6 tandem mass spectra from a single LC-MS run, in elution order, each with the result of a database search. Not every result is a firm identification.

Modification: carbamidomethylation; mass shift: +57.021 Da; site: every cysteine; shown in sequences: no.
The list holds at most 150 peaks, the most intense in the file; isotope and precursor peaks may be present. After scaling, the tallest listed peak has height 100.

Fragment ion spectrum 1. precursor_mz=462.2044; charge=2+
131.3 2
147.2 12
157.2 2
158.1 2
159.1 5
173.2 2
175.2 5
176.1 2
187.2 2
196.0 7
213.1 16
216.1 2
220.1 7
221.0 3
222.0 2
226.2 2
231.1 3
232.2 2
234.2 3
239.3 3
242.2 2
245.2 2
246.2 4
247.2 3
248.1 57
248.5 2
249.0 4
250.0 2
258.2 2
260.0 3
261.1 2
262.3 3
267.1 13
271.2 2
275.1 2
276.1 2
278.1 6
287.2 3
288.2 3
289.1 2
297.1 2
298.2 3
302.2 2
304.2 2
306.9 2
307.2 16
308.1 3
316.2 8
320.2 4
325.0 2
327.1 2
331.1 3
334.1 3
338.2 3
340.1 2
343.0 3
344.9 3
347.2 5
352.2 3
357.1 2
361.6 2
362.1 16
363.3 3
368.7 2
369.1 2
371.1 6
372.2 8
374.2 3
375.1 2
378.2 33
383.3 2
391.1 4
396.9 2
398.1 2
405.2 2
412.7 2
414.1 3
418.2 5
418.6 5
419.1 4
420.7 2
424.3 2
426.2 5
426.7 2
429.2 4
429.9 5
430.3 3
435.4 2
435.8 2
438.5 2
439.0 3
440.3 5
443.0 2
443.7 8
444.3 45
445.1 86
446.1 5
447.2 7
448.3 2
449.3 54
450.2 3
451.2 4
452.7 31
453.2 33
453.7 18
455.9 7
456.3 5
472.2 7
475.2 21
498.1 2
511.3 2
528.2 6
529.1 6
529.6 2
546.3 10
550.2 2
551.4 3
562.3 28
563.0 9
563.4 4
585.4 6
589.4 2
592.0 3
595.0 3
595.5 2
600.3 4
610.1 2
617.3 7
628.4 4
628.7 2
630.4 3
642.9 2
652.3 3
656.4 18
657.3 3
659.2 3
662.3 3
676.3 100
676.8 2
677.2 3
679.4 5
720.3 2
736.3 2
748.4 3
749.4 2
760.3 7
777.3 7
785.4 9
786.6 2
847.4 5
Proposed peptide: SCNLAACK, probability 99%
PTMs: only the fixed ones
Chemical formula: C35H62N12O13S2
Cleavage: one end was not made by the enzyme
Ions assigned: y1 (147.2); a2 (220.1); b2 (248.1); y2 (307.2); b3 (362.1); y3 (378.2); y4 (449.3); y4 iso1 (450.2); prec-H2O^2+ (453.2); b4 (475.2); b5 (546.3); y5 (562.3); b6-NH3 (600.3); b6 (617.3); y6 (676.3); b7 (777.3)

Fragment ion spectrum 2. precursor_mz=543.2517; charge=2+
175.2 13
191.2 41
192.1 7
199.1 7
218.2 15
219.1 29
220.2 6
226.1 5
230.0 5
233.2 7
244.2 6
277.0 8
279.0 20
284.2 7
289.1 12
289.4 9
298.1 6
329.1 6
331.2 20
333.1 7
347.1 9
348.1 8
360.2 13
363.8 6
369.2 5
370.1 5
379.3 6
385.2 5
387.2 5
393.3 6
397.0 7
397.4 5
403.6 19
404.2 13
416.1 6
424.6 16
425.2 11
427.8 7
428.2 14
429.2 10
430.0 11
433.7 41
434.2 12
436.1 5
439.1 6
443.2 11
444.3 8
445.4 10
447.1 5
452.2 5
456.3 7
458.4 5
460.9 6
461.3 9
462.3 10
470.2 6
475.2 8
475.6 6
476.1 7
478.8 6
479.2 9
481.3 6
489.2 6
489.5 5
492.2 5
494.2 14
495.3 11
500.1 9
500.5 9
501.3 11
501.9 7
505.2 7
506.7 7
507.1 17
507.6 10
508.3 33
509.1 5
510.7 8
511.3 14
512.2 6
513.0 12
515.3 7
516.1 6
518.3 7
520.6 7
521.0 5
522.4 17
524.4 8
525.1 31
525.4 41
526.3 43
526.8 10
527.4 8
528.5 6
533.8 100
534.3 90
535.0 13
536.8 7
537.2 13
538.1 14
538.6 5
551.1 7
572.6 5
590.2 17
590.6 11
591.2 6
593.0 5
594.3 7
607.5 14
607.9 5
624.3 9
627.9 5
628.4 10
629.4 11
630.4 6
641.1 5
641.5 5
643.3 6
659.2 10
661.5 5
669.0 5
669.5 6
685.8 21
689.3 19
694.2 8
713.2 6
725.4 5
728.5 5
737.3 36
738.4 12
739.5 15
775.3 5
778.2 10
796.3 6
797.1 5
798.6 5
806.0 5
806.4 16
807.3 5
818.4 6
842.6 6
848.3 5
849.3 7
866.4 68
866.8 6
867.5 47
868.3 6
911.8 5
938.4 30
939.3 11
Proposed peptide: AFEM(ox)ETAAAK isolated at M+1, probability 99%
PTMs: oxidation on M4
Chemical formula: C46H73N11O17S
Ions assigned: a2 (191.2); y2 (218.2); b2 (219.1); y3 (289.1); y4 (360.2); y8^2+ (433.7); y5 (461.3); prec-H2O^2+ (533.8); y6 (590.2); b5 (624.3); b6 (725.4); y7 (737.3); y7 iso1 (738.4); b7 (796.3); y8 (866.4); b9 (938.4); b9 iso1 (939.3)

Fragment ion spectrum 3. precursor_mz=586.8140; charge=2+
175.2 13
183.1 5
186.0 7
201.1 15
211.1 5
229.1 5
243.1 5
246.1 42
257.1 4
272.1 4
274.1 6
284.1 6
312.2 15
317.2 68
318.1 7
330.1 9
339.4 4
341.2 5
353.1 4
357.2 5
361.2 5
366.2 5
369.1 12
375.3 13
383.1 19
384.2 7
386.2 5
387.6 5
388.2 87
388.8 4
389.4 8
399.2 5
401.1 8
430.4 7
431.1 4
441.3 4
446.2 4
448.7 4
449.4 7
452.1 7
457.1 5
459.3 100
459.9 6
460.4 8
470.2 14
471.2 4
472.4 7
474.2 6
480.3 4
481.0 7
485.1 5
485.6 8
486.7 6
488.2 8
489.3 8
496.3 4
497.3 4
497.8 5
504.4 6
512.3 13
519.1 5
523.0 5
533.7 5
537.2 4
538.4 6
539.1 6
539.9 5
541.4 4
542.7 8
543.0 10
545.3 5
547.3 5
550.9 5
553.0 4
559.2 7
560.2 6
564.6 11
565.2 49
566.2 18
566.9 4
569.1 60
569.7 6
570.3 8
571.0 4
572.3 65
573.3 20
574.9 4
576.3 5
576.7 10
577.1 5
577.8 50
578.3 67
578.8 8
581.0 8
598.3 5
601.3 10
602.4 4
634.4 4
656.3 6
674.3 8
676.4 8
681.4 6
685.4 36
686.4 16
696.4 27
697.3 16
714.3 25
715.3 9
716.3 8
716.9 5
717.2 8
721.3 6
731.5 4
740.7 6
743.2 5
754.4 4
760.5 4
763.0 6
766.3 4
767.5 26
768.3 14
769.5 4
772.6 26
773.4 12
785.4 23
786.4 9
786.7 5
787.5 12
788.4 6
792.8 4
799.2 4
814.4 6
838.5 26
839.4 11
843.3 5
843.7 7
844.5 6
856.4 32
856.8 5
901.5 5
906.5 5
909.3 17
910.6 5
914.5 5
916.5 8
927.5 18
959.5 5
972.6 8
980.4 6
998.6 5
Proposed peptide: EAEASLLAAAAR, probability 99%
PTMs: none
Chemical formula: C49H85N15O18
Ions assigned: y1 (175.2); b2-H2O (183.1); b2 (201.1); y2 (246.1); b3-H2O (312.2); y3 (317.2); b3 (330.1); b4-H2O (383.1); y4 (388.2); b4 (401.1); y5 (459.3); b5-H2O (470.2); b5-H2O iso1 (471.2); b5 (488.2); y6 (572.3); y6 iso1 (573.3); prec-H2O^2+ (578.3); b6 (601.3); b6 iso1 (602.4); y7 (685.4); y7 iso1 (686.4); b7-H2O (696.4); b7-H2O iso1 (697.3); b7 (714.3); b7 iso1 (715.3); y8-H2O (754.4); y8 (772.6); y8 iso1 (773.4); b8 (785.4); b8 iso1 (786.4); b9 (856.4); b10 (927.5); y10 (972.6)

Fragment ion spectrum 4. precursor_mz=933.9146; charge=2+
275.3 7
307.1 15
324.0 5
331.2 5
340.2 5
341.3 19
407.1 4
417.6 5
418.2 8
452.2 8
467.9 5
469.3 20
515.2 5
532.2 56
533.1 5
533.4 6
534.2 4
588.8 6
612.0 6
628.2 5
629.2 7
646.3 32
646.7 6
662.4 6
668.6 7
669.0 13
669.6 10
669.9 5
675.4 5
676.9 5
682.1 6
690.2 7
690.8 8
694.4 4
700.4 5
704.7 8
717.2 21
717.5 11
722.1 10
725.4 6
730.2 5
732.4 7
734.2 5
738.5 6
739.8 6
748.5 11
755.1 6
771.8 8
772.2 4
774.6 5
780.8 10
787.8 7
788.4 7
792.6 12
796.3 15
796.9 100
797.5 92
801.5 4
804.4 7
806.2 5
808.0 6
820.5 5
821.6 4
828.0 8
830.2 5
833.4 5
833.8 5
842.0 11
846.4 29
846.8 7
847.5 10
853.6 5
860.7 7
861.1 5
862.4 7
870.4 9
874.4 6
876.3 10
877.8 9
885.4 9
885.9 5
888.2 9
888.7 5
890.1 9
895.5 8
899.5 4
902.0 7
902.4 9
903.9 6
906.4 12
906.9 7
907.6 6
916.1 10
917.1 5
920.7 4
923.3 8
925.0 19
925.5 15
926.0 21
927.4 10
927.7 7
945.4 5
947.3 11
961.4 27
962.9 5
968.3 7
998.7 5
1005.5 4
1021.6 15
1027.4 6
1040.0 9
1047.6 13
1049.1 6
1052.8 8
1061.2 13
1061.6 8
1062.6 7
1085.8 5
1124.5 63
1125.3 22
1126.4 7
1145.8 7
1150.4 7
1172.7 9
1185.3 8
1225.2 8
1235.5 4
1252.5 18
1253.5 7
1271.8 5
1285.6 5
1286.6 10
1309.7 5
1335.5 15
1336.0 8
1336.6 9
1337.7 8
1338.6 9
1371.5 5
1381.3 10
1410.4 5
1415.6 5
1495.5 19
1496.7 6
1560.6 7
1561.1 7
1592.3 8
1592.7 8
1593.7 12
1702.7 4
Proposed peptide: (fo)-FVPNEKYDEANPQCK, probability 80%
Ions assigned: y2 (307.1); y3-NH3 (418.2); b4-NH3 (469.3); y4-NH3 (515.2); y4 (532.2); y4 iso1 (533.1); y5 (646.3); y6 (717.2); b6-H2O (725.4); y12^2+ (748.5); b13^2+ (780.8); y13^2+ (796.9); y7 (846.4); b7 (906.4); prec-H2O^2+ (925.0); y8 (961.4); b8 (1021.6); y9 (1124.5); b9 (1150.4); y10-NH3 (1235.5); y10 (1252.5); y10 iso1 (1253.5); b11 (1335.5); y11 (1381.3); b12-NH3 (1415.6); y12 (1495.5); y12 iso1 (1496.7); b13 (1560.6); y13 (1592.7); b14-H2O (1702.7)

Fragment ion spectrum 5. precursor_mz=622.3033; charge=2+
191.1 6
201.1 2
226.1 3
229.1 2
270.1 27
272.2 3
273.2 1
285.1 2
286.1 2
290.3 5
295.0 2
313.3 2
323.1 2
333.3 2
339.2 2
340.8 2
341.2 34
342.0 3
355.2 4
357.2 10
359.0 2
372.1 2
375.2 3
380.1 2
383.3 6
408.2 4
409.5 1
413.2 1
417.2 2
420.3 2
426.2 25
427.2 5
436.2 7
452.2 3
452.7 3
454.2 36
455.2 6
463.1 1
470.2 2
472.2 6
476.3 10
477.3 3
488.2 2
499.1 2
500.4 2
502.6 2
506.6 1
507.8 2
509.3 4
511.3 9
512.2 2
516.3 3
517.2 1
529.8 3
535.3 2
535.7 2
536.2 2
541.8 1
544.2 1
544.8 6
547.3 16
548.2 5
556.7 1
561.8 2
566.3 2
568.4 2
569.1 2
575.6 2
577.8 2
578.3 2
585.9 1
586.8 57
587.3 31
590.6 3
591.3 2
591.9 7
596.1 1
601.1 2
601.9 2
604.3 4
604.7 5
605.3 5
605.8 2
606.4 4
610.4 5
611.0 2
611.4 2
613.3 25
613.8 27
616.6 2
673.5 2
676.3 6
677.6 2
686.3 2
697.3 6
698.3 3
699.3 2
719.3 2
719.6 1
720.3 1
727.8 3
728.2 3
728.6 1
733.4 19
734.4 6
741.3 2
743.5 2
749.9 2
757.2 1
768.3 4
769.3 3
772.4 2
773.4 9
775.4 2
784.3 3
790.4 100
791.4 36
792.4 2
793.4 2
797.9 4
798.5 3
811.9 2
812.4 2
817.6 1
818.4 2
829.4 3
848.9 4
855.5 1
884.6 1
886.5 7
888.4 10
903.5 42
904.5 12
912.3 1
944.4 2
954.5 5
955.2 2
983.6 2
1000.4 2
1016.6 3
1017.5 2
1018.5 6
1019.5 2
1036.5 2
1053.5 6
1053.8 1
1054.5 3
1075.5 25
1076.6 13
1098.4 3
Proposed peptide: no peptide assigned

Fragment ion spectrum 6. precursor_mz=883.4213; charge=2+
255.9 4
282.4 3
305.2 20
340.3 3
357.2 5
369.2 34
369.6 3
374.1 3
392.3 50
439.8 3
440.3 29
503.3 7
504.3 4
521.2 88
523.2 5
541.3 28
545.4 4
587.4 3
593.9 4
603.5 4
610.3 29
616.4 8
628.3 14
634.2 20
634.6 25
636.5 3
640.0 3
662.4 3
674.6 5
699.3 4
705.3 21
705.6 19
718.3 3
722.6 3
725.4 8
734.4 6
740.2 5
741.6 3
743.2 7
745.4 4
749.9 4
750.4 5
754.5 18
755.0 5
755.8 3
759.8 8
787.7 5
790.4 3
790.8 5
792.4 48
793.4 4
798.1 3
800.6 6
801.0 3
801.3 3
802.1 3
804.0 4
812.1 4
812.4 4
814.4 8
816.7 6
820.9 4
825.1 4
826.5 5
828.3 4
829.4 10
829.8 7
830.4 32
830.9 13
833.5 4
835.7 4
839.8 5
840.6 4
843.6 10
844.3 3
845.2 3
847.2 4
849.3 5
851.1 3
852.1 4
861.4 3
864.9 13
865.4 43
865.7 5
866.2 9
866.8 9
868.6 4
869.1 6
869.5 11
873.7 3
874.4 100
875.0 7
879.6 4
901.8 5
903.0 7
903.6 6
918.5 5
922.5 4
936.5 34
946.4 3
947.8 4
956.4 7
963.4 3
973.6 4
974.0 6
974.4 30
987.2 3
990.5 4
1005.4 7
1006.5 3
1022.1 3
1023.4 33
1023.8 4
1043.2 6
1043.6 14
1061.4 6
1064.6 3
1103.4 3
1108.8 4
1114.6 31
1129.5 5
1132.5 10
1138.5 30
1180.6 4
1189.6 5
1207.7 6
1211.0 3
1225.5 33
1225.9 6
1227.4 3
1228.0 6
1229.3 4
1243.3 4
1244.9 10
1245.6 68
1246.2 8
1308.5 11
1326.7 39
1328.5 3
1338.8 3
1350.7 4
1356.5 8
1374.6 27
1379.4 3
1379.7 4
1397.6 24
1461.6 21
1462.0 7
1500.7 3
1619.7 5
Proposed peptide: (fo)-NLIATSDSGSSAIESGTK, probability 90%
PTMs: formylation on the N-terminus
Chemical formula: C71H120N20O32
Ions assigned: y3 (305.2); b3 (369.2); y4 (392.3); b4 (440.3); y5 (521.2); b5-H2O (523.2); b5 (541.3); b6-H2O (610.3); y6-H2O (616.4); b6 (628.3); y6 (634.2); y7 (705.3); b7-H2O (725.4); y8 (792.4); y8 iso1 (793.4); b8 (830.4); y9-H2O (861.4); b9-H2O (869.5); prec-H2O^2+ (874.4); y10-H2O (918.5); y10 (936.5); b10-H2O (956.4); b10 (974.4); y11 (1023.4); b11-H2O (1043.6); b11 (1061.4); b12-H2O (1114.6); b12 (1132.5); y12 (1138.5); y13 (1225.5); b13 (1245.6); y14-H2O (1308.5); y14 (1326.7); b14 (1374.6); y15 (1397.6); b15 (1461.6); b16-H2O (1500.7); b17 (1619.7)

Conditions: Species of origin: Prymnesium parvum. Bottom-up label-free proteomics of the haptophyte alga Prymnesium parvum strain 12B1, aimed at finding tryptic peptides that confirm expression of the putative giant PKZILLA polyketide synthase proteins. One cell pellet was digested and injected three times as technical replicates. Conditions of this sample: strain: 12B1; material: lyophilized cell pellet; extract: tryptic peptides (urea/SDS lysate). Digest: trypsin. Measured on Orbitrap Fusion (CID). The fragment scans are low resolution (about ±0.5 m/z).